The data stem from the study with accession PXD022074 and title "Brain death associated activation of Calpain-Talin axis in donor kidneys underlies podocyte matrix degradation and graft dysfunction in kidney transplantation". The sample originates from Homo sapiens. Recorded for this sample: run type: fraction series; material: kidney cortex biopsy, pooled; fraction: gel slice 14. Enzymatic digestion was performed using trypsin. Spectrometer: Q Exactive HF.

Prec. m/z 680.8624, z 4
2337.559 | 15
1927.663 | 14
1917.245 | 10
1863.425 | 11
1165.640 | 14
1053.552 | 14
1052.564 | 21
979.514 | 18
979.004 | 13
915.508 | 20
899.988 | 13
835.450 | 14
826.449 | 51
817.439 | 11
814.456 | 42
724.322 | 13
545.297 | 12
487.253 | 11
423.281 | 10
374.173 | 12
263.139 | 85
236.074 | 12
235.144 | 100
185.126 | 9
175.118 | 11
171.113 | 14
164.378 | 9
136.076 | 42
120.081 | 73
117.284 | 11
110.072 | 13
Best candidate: VYVPTGFSAFPFELLHTPEKWVR (90%)
Mods: none
Molecular formula: C133H190N30O32
Precursor mass error: +1.6 ppm
Backbone bonds with an ion: 8 of 22
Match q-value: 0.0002
Measured neutral mass: 2719.420 Da
Order not fixed by the main ion series: V1-Y2, V3-A9, P11-L14, P18-V22
Marked peaks: 175.118 y1; 814.456 y6; 915.508 y7; 1052.564 y8; 1165.640 y9; 826.449 y13^2; 899.988 y14^2; 263.139 b2; 817.439 y13-H2O^2; 235.144 a2; 374.173 int PFE; 487.253 int PFEL; 110.072 immonium H; 120.081 immonium F; 136.076 immonium Y